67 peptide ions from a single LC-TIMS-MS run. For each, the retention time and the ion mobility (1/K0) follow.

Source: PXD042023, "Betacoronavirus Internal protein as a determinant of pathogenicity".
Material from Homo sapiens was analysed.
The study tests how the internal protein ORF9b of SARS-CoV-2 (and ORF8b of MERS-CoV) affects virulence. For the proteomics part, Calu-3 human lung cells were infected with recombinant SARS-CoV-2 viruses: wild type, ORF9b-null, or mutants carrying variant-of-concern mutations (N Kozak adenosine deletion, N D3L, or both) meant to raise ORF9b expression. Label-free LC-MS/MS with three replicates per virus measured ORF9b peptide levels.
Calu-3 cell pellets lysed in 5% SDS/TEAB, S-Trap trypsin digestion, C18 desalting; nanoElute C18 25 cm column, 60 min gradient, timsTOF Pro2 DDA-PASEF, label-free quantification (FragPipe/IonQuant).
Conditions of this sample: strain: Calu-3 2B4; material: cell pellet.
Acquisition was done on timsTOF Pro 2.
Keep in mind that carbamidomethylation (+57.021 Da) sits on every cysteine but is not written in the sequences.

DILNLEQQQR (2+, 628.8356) RT 19.6 min; 1/K0 = 0.973
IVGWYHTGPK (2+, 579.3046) RT 20.8 min; 1/K0 = 0.895
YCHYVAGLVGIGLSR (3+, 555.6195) RT 38.3 min; 1/K0 = 0.886
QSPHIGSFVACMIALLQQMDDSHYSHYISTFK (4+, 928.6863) RT 55.3 min; 1/K0 = 1.061
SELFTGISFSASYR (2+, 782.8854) RT 44.1 min; 1/K0 = 1.051
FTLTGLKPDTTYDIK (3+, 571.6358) RT 38.5 min; 1/K0 = 0.816
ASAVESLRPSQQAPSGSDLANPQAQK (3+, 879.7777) RT 27.0 min; 1/K0 = 0.947
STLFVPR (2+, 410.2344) RT 26.0 min; 1/K0 = 0.762
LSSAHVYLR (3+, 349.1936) RT 16.7 min; 1/K0 = 0.743
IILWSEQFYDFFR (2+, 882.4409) RT 55.4 min; 1/K0 = 1.092
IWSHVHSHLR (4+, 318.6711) RT 10.5 min; 1/K0 = 0.684
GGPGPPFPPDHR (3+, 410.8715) RT 34.3 min; 1/K0 = 0.705
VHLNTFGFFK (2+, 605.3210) RT 38.7 min; 1/K0 = 0.927
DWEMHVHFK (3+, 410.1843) RT 28.6 min; 1/K0 = 0.714
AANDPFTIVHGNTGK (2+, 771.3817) RT 27.2 min; 1/K0 = 1.036
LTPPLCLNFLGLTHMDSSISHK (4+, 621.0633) RT 48.5 min; 1/K0 = 0.878
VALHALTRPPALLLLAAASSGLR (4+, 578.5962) RT 49.6 min; 1/K0 = 0.811
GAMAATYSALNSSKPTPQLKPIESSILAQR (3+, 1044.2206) RT 39.8 min; 1/K0 = 1.116
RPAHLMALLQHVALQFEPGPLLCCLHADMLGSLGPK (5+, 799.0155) RT 54.4 min; 1/K0 = 1.030
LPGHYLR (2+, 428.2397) RT 14.7 min; 1/K0 = 0.792
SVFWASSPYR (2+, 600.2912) RT 36.0 min; 1/K0 = 0.896
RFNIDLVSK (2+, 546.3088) RT 28.5 min; 1/K0 = 0.873
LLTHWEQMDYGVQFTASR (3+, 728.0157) RT 41.0 min; 1/K0 = 0.997
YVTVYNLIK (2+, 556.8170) RT 39.8 min; 1/K0 = 0.888
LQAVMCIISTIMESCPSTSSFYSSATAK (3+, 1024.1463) RT 56.3 min; 1/K0 = 1.210
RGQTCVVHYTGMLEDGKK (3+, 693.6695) RT 19.5 min; 1/K0 = 0.930
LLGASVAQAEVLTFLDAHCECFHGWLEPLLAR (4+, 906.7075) RT 55.6 min; 1/K0 = 1.066
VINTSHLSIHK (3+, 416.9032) RT 14.9 min; 1/K0 = 0.730
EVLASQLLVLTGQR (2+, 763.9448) RT 46.1 min; 1/K0 = 1.041
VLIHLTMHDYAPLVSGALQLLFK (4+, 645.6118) RT 55.8 min; 1/K0 = 0.955
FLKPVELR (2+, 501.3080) RT 25.2 min; 1/K0 = 0.880
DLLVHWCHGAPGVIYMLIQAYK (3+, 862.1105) RT 53.4 min; 1/K0 = 1.109
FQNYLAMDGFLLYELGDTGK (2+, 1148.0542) RT 55.2 min; 1/K0 = 1.269
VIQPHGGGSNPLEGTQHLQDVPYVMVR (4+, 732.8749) RT 38.7 min; 1/K0 = 1.012
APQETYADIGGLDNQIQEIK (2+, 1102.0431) RT 41.5 min; 1/K0 = 1.196
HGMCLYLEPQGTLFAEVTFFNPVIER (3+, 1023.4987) RT 55.0 min; 1/K0 = 1.056
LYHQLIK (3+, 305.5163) RT 15.5 min; 1/K0 = 0.703
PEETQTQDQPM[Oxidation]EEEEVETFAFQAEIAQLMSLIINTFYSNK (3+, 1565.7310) RT 58.6 min; 1/K0 = 1.311
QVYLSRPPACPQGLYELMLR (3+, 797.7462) RT 45.6 min; 1/K0 = 0.942
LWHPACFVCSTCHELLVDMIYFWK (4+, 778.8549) RT 54.6 min; 1/K0 = 0.859
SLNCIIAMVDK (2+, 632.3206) RT 42.7 min; 1/K0 = 0.930
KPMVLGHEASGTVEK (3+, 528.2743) RT 14.0 min; 1/K0 = 0.822
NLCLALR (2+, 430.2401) RT 30.2 min; 1/K0 = 0.784
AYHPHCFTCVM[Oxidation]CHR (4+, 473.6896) RT 12.6 min; 1/K0 = 0.782
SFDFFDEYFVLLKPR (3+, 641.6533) RT 54.7 min; 1/K0 = 0.915
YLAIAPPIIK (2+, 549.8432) RT 41.9 min; 1/K0 = 0.894
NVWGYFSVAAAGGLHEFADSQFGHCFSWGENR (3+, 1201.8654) RT 52.2 min; 1/K0 = 1.271
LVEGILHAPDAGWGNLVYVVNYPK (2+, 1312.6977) RT 50.3 min; 1/K0 = 1.395
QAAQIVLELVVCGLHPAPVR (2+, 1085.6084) RT 52.2 min; 1/K0 = 1.348
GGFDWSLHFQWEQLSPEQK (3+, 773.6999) RT 48.7 min; 1/K0 = 0.920
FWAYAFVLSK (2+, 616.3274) RT 47.8 min; 1/K0 = 0.928
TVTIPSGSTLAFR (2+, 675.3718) RT 38.1 min; 1/K0 = 0.968
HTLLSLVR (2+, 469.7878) RT 28.2 min; 1/K0 = 0.845
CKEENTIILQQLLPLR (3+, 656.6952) RT 46.5 min; 1/K0 = 0.922
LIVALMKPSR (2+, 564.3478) RT 29.4 min; 1/K0 = 0.934
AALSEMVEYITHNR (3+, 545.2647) RT 43.2 min; 1/K0 = 0.817
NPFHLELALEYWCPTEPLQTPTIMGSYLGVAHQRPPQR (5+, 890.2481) RT 51.7 min; 1/K0 = 1.059
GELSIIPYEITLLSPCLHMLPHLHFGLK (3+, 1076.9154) RT 54.4 min; 1/K0 = 1.169
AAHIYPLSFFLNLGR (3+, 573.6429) RT 51.8 min; 1/K0 = 0.891
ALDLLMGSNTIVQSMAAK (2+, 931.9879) RT 48.7 min; 1/K0 = 1.211
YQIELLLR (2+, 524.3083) RT 42.4 min; 1/K0 = 0.875
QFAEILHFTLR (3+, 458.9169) RT 43.1 min; 1/K0 = 0.843
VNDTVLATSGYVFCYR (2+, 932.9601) RT 43.0 min; 1/K0 = 1.124
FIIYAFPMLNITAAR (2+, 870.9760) RT 54.8 min; 1/K0 = 1.110
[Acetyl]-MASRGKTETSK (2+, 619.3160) RT 16.4 min; 1/K0 = 0.905
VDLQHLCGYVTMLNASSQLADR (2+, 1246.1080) RT 47.2 min; 1/K0 = 1.341
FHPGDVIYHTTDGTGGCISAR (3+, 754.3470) RT 29.6 min; 1/K0 = 0.904